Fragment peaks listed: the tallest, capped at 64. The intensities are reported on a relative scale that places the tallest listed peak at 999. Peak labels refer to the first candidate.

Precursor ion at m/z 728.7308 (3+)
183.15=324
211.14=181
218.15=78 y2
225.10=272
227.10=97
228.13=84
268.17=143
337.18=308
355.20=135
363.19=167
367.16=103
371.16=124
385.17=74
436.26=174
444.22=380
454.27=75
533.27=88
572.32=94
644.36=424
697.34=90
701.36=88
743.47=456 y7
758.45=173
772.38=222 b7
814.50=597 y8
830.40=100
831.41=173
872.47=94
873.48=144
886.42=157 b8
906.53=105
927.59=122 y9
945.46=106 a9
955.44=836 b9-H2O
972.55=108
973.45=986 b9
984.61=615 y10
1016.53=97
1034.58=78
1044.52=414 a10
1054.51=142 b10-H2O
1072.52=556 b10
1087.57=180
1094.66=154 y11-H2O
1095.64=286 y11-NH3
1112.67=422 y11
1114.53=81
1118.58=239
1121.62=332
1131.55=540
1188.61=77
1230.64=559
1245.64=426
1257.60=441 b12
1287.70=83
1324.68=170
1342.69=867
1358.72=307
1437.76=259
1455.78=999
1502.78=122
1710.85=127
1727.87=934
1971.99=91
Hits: {"RPQFGADNSVQGIAGIELLAK": "90%"}
Mods: none | Chemical formula: C96H158N28O30 | Mass error: +0.3 ppm | Bond coverage: 9 of 20 | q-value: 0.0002 | Source protein: Protein SDA1 (SDA1, P53313) | Protein's organism: Saccharomyces cerevisiae

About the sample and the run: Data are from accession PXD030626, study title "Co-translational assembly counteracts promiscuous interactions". The analysed material came from Saccharomyces cerevisiae. Sample details: material: affinity pull-down eluate. The sample was digested using trypsin. Source instrument: Orbitrap Fusion Lumos. Where isotope peaks gave a fragment's charge, it was converted to its singly charged m/z.